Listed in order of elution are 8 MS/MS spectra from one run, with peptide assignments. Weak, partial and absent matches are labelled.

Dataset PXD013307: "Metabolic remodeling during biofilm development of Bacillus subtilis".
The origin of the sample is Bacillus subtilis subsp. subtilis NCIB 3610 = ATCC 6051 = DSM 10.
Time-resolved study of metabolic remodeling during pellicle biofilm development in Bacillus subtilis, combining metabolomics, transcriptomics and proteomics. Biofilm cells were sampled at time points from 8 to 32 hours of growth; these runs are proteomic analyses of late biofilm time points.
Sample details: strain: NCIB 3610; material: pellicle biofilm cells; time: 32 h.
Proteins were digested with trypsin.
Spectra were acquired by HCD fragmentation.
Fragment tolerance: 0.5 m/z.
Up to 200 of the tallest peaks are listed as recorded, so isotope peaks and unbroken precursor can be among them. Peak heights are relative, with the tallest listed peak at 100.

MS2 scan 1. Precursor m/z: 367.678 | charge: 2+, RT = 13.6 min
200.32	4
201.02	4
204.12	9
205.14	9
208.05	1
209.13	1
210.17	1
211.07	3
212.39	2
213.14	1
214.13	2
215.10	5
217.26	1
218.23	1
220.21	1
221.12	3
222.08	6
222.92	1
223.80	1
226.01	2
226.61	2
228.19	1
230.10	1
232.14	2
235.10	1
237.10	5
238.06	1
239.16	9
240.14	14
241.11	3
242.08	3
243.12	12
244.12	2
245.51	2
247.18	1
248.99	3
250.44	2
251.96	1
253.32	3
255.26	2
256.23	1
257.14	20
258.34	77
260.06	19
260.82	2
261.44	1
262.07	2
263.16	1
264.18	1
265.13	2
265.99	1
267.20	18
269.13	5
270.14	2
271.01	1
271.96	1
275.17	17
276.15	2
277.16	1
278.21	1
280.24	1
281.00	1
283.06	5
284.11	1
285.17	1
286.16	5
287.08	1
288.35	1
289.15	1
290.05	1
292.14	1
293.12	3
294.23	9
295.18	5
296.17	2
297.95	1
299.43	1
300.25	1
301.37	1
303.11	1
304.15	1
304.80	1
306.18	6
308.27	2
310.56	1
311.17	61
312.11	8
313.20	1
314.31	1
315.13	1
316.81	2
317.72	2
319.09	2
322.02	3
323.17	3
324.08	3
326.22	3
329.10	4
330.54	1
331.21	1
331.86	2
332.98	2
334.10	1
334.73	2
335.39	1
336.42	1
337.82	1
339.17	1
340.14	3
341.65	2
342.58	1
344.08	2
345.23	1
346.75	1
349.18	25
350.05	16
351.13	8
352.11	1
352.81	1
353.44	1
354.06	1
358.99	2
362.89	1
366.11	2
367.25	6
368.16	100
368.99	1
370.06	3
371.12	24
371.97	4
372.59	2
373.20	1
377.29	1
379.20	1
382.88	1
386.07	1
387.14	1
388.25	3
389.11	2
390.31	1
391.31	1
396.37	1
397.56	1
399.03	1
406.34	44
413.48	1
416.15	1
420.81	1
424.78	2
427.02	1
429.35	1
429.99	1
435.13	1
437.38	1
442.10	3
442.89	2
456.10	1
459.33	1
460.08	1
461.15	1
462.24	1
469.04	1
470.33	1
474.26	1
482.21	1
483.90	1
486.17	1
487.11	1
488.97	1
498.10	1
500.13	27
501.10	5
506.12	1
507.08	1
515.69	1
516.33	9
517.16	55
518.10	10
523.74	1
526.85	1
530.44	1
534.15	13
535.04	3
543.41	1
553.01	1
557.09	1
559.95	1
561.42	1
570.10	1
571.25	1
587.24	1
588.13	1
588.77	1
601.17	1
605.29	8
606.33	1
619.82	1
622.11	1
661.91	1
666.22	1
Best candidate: unidentified
Observed mass: 733.341 Da

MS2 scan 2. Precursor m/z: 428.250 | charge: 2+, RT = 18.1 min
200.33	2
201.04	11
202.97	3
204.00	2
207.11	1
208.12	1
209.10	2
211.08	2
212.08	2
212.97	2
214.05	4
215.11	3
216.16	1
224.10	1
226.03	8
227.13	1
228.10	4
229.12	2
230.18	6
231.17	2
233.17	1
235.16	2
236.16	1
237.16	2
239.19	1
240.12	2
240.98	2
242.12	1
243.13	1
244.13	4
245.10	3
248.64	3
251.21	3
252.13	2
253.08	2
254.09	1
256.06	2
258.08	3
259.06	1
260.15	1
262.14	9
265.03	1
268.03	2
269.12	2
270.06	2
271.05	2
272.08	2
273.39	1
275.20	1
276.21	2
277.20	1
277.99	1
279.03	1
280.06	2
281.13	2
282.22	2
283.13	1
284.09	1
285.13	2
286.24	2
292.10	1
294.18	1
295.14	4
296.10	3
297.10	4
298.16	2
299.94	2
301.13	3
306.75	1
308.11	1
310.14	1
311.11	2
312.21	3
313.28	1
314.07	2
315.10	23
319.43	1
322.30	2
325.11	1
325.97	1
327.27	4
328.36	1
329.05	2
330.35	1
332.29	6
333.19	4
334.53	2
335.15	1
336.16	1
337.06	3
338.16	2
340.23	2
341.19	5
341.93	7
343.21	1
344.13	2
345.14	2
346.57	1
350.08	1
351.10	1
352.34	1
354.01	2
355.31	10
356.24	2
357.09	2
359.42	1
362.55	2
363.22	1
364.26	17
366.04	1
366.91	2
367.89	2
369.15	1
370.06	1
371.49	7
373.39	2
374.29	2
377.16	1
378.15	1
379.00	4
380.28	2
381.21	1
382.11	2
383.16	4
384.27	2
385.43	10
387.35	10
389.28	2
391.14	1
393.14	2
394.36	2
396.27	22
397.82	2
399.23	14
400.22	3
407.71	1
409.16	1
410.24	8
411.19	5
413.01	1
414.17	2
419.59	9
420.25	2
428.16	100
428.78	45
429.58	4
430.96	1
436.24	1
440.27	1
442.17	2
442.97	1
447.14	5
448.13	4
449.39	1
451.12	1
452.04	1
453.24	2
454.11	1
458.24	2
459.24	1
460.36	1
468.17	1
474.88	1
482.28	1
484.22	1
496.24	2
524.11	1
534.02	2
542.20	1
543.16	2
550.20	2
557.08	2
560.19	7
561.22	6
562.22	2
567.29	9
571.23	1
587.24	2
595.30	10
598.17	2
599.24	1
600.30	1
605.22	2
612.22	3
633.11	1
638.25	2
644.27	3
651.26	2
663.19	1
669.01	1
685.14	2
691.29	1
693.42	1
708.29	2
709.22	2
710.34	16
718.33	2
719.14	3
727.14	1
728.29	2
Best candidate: unidentified
Observed mass: 854.485 Da

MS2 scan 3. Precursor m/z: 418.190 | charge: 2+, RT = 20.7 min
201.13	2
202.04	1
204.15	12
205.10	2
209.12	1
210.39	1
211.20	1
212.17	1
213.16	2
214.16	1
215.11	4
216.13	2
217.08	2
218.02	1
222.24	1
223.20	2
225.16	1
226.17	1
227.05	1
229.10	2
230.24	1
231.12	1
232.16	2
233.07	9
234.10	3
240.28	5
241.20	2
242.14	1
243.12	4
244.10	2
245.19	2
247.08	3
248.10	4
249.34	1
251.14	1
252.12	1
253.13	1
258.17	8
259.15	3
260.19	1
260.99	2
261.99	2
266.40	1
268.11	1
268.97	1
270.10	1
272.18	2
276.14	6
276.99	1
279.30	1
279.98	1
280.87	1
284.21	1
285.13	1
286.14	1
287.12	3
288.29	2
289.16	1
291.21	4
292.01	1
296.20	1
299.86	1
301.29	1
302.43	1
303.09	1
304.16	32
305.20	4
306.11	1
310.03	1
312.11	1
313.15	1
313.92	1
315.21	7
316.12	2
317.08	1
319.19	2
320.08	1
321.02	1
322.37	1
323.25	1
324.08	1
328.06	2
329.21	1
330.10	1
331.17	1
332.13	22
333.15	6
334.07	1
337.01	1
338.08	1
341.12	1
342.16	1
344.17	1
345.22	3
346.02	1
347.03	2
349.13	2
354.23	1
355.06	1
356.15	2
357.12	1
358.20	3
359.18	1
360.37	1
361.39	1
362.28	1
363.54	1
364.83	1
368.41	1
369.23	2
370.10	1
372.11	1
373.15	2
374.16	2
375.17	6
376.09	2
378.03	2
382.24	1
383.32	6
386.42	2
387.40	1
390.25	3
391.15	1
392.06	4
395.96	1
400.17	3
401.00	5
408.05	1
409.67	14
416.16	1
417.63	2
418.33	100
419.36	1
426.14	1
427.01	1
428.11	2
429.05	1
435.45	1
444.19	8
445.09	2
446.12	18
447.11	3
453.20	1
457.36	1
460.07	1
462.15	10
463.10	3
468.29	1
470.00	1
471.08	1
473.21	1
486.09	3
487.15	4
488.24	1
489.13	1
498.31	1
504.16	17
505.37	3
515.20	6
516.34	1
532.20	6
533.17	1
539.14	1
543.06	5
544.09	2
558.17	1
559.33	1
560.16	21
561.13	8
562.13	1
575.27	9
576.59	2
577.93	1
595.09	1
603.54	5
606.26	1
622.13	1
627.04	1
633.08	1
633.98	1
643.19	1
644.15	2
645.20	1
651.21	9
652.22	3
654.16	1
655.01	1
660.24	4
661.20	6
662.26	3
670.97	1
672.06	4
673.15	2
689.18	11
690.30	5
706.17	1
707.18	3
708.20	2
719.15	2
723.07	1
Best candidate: M[Oxidation]GANNQGK
Estimated confidence: fair, 80%
Competing matches: another sequence or form - speculative, 20%
Observed mass: 834.365 Da
Annotation:
y3: 332.13
y5: 560.16
y4: 446.12
b5: 504.16
y2: 204.15
b7: 689.18
b3-H2O: 258.17
y5 M+1: 561.13
b3: 276.14
b7 M+1: 690.30
a3: 248.10
b5-NH3: 487.15
y4 M+1: 447.11
b5-H2O: 486.09
b5-NH3 M+1: 488.24

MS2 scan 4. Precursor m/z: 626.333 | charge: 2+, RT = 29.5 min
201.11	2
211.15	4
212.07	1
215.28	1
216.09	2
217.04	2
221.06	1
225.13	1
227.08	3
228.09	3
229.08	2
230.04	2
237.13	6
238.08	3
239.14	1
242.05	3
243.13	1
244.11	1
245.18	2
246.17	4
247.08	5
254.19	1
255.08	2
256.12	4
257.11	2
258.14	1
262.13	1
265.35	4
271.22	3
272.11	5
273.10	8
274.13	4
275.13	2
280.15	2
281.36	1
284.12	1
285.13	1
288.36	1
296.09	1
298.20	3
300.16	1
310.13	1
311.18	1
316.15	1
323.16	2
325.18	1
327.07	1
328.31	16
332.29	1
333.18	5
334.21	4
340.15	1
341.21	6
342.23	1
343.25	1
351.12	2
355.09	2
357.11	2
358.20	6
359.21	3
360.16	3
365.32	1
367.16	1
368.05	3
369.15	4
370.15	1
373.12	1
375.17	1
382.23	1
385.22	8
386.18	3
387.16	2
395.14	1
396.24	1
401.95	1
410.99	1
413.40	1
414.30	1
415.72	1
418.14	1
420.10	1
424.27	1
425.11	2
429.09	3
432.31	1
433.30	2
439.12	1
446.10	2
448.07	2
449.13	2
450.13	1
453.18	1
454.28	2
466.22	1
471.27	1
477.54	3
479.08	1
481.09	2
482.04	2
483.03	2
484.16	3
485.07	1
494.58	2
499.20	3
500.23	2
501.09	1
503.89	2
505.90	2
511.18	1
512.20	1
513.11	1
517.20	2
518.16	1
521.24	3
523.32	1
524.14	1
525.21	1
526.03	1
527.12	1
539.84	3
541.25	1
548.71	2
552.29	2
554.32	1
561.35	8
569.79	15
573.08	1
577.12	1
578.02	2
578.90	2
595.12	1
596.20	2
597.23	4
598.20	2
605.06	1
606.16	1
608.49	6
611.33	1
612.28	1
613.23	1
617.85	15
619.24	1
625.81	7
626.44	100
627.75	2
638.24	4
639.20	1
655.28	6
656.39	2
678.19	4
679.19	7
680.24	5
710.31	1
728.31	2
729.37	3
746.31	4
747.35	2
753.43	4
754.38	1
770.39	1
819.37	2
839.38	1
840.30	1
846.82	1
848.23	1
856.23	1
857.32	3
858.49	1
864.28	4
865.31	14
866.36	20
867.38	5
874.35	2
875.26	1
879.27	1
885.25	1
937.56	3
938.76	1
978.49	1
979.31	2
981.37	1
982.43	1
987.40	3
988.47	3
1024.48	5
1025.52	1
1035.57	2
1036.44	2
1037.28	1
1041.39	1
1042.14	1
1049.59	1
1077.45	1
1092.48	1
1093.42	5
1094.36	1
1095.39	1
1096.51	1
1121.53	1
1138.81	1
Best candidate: YTLQQTAAEVK
Estimated confidence: firm, 98%
Formula: C55H90N14O19; Monoisotopic mass: 1250.6507 Da; Source protein: Uncharacterized protein YoxC (yoxC, P28670); Protein's organism: Bacillus subtilis; Observed mass: 1250.651 Da; Order not fixed by the main ion series: Y1-T2, Q5-T6, V10-K11
Annotation:
y3-NH3: 358.20
a2: 237.13
b2-H2O: 247.08
y2: 246.17
y7: 746.31
y9: 987.40
y5: 517.20
y4: 446.10
y8: 874.35
y7 M+1: 747.35
y3: 375.17
y8 M+1: 875.26
y5 M+1: 518.16

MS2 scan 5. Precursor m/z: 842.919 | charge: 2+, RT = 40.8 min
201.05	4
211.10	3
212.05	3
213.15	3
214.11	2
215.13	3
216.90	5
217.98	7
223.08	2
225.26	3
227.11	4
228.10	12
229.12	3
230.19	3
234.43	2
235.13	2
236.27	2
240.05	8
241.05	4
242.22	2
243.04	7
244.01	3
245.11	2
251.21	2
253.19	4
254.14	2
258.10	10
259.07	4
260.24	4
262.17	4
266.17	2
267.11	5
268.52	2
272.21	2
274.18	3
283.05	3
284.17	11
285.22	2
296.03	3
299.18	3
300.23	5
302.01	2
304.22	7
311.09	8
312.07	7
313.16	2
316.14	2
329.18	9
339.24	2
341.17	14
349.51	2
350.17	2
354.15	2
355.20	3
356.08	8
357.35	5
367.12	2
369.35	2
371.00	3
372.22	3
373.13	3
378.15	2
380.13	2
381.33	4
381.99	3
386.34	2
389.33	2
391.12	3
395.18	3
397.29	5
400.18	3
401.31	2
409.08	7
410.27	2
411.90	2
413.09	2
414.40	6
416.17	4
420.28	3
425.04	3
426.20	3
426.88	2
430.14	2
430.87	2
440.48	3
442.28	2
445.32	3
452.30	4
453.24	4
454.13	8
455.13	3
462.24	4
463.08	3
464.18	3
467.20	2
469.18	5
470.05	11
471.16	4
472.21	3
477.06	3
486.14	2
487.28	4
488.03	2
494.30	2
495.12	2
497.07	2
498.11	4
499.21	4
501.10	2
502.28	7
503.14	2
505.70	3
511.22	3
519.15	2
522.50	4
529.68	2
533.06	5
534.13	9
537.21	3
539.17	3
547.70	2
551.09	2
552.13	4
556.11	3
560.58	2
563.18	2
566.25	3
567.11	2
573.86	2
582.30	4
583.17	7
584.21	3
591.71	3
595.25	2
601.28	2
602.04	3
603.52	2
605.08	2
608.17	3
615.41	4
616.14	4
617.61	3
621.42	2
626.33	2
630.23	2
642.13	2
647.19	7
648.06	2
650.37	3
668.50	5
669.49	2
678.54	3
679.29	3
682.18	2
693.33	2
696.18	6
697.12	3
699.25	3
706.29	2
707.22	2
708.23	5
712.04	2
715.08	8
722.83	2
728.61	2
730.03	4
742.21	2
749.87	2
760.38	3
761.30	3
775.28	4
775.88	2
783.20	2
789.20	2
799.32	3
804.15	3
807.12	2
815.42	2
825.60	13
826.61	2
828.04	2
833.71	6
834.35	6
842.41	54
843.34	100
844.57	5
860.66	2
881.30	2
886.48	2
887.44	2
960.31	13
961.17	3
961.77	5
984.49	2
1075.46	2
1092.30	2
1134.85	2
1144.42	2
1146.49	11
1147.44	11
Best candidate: QEAPLWGQQLTEER
Estimated confidence: firm, 99%
Formula: C73H113N21O25; Monoisotopic mass: 1683.8216 Da; Source protein: Putative HTH-type DNA-binding domain-containing acetyltransferase YbfA (ybfA, O31443); Protein's organism: Bacillus subtilis; Observed mass: 1683.823 Da; Order not fixed by the main ion series: Q1-E2, P4-L5, G7-Q8, T11-E12, E13-R14
Annotation:
y8: 960.31
y9: 1146.49
b2: 258.10
y4: 534.13
b3: 329.18
b2-H2O: 240.05
b3-H2O: 311.09
y2: 304.22
b4-NH3: 409.08
y5: 647.19
precursor-H2O++: 833.71
b6-NH3: 708.23
y6: 775.28
y8 M+1: 961.17
b5: 539.17
b4-NH3 M+1: 410.27
y5 M+1: 648.06

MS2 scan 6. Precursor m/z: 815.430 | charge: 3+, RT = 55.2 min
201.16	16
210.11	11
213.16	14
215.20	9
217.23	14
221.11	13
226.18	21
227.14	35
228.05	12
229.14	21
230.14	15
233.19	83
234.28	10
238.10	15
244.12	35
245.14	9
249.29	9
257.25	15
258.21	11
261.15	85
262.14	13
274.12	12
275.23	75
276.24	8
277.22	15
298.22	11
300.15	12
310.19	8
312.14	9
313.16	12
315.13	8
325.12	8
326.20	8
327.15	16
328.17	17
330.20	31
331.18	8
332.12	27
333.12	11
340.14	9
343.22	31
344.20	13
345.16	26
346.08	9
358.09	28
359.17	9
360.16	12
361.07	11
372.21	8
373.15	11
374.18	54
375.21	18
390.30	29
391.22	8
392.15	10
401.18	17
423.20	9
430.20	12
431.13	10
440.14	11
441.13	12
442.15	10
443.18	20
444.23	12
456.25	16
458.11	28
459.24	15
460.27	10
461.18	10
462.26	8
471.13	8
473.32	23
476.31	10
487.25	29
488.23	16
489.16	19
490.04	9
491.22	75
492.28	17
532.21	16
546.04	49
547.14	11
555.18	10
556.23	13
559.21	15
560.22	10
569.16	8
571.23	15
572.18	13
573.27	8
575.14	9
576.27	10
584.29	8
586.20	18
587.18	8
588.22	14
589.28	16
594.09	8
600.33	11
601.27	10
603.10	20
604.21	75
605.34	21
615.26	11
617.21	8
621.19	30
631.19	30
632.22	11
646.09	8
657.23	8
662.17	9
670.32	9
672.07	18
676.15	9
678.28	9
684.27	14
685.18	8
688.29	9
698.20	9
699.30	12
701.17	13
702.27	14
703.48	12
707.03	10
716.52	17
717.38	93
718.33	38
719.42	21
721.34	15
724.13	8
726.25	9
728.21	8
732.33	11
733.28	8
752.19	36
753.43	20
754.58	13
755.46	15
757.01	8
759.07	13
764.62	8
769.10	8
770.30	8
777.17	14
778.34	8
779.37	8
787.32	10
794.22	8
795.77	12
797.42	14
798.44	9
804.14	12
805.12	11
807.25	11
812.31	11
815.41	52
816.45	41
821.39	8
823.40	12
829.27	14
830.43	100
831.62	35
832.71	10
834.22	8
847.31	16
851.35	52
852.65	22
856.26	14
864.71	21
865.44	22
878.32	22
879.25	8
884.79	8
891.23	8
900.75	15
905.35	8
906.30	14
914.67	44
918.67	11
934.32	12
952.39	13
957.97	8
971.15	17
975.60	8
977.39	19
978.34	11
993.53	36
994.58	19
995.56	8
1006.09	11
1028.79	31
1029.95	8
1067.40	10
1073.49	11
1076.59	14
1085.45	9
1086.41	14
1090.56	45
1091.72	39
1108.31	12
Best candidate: none found
Observed mass: 2443.268 Da

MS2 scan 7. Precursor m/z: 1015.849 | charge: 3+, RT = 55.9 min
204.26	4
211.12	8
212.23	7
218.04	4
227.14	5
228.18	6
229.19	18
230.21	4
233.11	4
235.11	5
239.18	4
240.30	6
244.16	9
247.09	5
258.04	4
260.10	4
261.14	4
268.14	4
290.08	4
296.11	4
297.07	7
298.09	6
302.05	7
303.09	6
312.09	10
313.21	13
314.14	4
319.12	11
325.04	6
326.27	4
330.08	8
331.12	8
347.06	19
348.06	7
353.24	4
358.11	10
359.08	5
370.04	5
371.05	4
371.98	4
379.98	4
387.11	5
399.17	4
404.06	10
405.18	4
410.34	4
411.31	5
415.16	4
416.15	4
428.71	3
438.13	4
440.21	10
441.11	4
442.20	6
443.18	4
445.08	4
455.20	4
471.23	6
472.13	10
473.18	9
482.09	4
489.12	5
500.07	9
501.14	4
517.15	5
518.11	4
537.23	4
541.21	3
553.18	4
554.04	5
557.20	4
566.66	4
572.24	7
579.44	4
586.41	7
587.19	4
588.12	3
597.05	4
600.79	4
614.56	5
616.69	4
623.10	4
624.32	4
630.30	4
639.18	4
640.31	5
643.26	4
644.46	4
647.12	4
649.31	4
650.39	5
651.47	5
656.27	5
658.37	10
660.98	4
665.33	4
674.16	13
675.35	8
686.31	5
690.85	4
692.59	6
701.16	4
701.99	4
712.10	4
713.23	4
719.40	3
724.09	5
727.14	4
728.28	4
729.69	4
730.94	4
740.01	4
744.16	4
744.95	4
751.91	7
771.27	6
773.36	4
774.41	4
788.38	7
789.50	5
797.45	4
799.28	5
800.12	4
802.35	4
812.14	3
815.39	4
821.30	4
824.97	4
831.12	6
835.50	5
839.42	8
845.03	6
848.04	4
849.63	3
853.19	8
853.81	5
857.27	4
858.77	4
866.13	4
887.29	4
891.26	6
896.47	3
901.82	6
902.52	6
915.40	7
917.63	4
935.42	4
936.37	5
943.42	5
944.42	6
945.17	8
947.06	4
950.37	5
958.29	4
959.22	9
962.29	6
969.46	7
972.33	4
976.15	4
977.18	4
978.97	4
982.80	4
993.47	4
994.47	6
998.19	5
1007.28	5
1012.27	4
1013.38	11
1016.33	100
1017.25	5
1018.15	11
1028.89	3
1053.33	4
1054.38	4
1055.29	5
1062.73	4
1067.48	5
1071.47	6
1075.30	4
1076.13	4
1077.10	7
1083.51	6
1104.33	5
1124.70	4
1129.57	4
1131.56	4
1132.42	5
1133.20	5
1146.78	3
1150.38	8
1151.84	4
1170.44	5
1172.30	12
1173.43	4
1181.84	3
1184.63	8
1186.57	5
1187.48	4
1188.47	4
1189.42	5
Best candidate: no reliable match
Observed mass: 3044.525 Da

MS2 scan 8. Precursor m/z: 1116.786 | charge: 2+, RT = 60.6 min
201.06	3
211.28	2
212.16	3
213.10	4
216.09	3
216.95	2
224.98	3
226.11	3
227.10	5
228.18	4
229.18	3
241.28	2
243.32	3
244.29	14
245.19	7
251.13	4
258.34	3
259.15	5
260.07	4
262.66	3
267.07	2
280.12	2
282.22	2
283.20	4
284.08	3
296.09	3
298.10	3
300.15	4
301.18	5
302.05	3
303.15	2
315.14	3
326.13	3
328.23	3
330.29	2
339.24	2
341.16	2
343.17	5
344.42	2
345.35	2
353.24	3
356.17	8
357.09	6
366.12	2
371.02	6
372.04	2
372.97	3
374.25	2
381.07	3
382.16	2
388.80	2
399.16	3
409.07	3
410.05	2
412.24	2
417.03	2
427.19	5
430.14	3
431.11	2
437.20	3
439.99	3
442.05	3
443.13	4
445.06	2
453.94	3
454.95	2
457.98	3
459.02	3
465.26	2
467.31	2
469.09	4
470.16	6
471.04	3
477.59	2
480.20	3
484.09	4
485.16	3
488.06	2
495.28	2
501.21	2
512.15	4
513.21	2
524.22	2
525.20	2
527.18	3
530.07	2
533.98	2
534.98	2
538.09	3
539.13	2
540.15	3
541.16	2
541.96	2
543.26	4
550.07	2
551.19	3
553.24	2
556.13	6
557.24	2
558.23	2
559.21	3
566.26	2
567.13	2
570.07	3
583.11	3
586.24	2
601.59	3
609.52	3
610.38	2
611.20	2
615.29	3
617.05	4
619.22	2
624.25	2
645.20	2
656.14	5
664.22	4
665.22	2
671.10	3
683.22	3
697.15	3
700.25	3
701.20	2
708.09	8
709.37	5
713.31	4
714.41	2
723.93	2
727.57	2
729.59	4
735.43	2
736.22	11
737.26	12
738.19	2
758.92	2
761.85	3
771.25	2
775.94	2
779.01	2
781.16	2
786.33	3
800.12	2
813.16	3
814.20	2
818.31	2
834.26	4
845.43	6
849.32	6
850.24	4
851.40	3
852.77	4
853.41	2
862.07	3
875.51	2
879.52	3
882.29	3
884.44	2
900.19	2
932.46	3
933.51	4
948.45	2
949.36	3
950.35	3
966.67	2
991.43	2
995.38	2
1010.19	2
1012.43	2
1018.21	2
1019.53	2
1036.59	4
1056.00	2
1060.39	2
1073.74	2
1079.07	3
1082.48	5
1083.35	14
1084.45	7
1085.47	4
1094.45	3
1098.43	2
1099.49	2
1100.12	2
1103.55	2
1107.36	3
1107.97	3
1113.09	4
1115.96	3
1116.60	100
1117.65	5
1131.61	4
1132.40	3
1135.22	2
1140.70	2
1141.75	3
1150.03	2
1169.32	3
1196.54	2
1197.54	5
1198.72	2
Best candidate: not identified
Observed mass: 2231.557 Da